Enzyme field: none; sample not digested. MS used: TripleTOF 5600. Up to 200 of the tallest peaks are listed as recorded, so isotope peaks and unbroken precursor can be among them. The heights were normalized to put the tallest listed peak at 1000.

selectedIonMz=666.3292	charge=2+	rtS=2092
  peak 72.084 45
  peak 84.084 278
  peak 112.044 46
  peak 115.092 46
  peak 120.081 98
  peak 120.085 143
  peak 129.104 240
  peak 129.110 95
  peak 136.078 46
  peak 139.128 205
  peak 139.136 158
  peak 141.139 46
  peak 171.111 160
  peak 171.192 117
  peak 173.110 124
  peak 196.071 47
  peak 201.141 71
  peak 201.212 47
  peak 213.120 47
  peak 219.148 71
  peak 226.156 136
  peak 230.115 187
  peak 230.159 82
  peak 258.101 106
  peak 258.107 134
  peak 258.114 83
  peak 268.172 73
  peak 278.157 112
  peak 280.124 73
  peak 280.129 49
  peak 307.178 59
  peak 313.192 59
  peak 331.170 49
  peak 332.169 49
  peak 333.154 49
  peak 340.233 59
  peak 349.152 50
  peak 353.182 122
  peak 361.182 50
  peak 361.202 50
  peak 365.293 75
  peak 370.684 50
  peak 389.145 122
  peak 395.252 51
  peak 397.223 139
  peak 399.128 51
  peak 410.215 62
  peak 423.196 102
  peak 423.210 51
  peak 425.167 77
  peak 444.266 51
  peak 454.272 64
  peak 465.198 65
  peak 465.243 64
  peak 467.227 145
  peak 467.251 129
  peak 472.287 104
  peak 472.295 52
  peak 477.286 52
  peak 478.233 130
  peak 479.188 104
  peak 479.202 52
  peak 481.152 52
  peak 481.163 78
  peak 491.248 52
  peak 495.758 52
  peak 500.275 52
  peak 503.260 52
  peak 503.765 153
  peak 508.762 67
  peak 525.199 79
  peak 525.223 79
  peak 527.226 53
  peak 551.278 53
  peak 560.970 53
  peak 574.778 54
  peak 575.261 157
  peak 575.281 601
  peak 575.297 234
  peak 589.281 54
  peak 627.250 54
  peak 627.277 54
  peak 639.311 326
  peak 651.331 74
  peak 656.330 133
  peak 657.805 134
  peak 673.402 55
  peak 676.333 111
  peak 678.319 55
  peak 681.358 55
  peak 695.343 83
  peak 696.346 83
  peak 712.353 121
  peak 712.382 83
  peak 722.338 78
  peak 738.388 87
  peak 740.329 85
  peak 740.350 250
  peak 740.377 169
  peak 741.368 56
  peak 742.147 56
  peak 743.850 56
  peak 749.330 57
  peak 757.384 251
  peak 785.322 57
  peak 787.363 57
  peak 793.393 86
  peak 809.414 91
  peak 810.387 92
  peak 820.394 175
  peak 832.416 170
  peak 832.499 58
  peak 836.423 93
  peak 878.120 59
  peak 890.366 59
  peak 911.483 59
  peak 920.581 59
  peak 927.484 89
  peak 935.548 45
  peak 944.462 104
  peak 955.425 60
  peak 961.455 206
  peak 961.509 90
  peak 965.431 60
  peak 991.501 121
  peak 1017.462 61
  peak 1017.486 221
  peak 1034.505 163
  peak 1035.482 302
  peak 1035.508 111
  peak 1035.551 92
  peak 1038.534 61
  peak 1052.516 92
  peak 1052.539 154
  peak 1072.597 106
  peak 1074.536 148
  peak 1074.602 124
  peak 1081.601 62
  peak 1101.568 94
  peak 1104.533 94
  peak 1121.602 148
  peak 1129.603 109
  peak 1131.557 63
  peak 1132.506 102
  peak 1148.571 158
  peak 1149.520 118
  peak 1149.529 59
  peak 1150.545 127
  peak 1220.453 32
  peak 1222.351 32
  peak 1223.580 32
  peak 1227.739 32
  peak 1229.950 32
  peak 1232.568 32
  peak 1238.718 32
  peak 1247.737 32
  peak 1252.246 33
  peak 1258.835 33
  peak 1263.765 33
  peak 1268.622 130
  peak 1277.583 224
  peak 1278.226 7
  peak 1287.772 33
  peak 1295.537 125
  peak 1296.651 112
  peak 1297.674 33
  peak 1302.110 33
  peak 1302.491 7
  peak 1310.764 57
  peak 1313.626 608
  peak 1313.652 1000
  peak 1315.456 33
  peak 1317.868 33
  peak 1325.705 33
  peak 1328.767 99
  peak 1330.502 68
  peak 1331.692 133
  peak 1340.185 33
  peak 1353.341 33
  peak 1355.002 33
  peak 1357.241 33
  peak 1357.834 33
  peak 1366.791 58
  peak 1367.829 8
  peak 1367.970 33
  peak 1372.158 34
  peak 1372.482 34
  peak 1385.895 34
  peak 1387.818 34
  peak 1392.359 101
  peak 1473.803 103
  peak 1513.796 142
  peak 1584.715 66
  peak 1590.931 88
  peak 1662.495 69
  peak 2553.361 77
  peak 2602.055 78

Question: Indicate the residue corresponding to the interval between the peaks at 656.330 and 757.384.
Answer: Gap of 101.054 observed, consistent with residue mass 101.048 for threonine (T).

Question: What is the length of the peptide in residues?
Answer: 11 residues long.

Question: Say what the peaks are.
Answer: imm. F 120.081 | a2 230.115 | b2 258.107 | y2 280.124 | b3-H2O 353.182 | b6-NH3(2+) 370.684 | b8-H2O(2+) 467.251 | y4 478.233 | b10-H2O(2+) 574.778 | y5 575.281 | b5-NH3 639.311 | b5 656.330 | prec-NH3(2+) 657.805 | y6 676.333 | b6-NH3 740.350 | b6 757.384 | y7 832.416 | b7-H2O 836.423 | y8-NH3 944.462 | y8 961.455 | b9-H2O 1034.505 | b9-H2O 13C 1035.508 | b9 1052.539 | y9 1074.536 | b10-H2O 1148.571 | b10-NH3 1149.529

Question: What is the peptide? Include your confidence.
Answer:
  QEIERTPPTNF | very high

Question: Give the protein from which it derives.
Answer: Protein phosphatase 1D (PPM1D, O15297), residues 524 to 534.